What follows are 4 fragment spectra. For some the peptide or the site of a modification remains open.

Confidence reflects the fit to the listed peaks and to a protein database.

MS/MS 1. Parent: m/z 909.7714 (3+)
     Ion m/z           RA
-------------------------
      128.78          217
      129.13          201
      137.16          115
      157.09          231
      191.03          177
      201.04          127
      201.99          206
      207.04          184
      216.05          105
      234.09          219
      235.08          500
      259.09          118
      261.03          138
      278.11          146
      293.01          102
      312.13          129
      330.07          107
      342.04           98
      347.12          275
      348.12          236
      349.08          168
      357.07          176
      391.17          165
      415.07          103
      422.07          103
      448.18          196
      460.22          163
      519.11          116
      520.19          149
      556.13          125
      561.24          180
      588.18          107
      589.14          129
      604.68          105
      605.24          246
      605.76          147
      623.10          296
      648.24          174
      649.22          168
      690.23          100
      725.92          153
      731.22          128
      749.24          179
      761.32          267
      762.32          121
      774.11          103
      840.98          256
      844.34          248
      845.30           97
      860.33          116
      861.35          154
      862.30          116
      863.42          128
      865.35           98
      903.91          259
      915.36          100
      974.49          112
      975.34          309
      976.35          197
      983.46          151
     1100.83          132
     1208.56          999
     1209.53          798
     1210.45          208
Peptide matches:
#1 GVFSMEFSNYEEVPHNVAETIISK - almost certain, 99%
What each peak is: 1208.56 -> y11 | 1209.53 -> y11+i | 975.34 -> b17-H2O²⁺ or b17-NH3²⁺ | 347.12 -> y3 | 761.32 -> y7 | 903.91 -> p-H2O³⁺ | 157.09 -> b2 | 234.09 -> y2 | 561.24 -> y5 | 391.17 -> b4 | 460.22 -> y4 | 762.32 -> y7+i | 860.33 -> y8 | 974.49 -> y9 | 330.07 -> y3-NH3 | 216.05 -> y2-H2O | 690.23 -> y6 | 865.35 -> y15²⁺

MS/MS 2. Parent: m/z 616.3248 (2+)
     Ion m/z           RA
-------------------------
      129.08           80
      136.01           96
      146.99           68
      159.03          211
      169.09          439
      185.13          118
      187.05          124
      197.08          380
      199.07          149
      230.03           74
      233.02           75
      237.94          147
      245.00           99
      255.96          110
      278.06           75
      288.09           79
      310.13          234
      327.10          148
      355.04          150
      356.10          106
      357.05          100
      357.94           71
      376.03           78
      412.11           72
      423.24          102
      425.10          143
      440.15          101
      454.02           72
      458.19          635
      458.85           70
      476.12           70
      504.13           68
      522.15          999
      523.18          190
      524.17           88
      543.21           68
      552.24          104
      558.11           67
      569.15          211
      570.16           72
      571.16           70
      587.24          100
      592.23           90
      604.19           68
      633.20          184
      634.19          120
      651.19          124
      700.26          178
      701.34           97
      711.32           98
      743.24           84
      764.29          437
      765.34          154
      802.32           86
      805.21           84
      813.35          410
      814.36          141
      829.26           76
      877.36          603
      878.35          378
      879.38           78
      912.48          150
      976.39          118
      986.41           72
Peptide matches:
#1 ASPVLLEPM[Oxidation]MK - more likely than not, 75%
#2 ASPVLLEPMM[Oxidation]K - less likely, 20%
The site of the modification is ambiguous.
What each peak is, assuming the first: 522.15 -> y4 | 877.36 -> y7 | 764.29 -> y6 | 878.35 -> y7+i | 159.03 -> b2 | 523.18 -> y4+i | 633.20 -> y5-H2O | 765.34 -> y6+i | 355.04 -> b4 | 327.10 -> a4 | 425.10 -> y3 | 651.19 -> y5 | 976.39 -> y8 | 255.96 -> b3 | 129.08 -> y1-H2O | 278.06 -> y2 | 504.13 -> y4-H2O | 146.99 -> y1

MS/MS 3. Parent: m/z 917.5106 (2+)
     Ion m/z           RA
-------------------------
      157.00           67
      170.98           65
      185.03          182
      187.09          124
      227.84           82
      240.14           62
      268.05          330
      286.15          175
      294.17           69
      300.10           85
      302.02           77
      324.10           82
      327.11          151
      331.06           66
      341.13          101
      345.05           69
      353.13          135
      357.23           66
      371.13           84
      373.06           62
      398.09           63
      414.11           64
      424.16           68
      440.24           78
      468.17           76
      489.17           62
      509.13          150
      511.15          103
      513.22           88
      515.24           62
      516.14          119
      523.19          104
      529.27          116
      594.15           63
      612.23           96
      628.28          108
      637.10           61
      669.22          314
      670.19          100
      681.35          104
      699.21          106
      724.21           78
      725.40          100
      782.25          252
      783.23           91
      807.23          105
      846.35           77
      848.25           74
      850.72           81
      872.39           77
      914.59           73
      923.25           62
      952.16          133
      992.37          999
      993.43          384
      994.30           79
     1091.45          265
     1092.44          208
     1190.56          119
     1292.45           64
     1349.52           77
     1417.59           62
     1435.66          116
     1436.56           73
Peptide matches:
#1 LATISGTVVPILC[Carbamidomethyl]GSAFK - almost certain, 99%
What each peak is: 992.37 -> y9 | 993.43 -> y9+i | 268.05 -> b3-H2O | 669.22 -> y6 | 1091.45 -> y10 | 782.25 -> y7 | 1092.44 -> y10+i | 185.03 -> b2 | 286.15 -> b3 | 509.13 -> y5 | 1190.56 -> y11 | 1435.66 -> y14 | 670.19 -> y6+i | 725.40 -> b8-H2O | 783.23 -> y7+i | 371.13 -> a4 | 468.17 -> b5-H2O | 1436.56 -> y14+i | 294.17 -> y2 | 157.00 -> a2 | 1417.59 -> y14-H2O | 515.24 -> a6

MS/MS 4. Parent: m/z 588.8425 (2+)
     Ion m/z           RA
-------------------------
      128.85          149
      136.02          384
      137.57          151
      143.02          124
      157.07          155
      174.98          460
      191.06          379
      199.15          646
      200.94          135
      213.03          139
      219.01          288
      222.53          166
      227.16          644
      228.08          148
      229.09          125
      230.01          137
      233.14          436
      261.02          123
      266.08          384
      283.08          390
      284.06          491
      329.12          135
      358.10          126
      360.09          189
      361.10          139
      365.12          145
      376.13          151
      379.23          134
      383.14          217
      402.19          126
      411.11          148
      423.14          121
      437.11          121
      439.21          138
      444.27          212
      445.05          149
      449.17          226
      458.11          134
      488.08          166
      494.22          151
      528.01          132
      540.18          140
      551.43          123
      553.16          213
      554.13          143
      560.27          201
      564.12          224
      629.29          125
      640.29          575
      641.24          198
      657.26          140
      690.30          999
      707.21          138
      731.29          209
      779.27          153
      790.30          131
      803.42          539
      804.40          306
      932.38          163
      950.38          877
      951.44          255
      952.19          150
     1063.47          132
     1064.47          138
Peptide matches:
#1 ILFYSGIVHK - almost certain, 99%
What each peak is: 950.38 -> y8 | 199.15 -> a2 | 227.16 -> b2 | 640.29 -> y6 | 803.42 -> y7 | 284.06 -> y2 | 136.02 -> immonium Y | 266.08 -> y2-H2O | 804.40 -> y7+i | 951.44 -> y8+i | 383.14 -> y3 | 553.16 -> y5 | 641.24 -> y6+i | 932.38 -> y8-H2O | 365.12 -> y3-H2O | 1063.47 -> y9 | 402.19 -> y7²⁺

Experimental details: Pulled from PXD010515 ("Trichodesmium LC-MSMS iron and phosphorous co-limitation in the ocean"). The analysed material came from Trichodesmium erythraeum IMS101. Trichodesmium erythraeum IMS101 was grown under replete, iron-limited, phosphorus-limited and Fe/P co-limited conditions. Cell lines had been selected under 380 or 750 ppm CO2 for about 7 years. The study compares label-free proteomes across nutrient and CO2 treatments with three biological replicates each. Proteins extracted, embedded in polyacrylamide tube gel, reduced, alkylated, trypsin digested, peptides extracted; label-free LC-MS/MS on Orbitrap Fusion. Enzyme used for proteolysis: trypsin. Note that the instrument was Orbitrap Fusion. Fragments were measured at unit resolution, so match them within 0.5 m/z.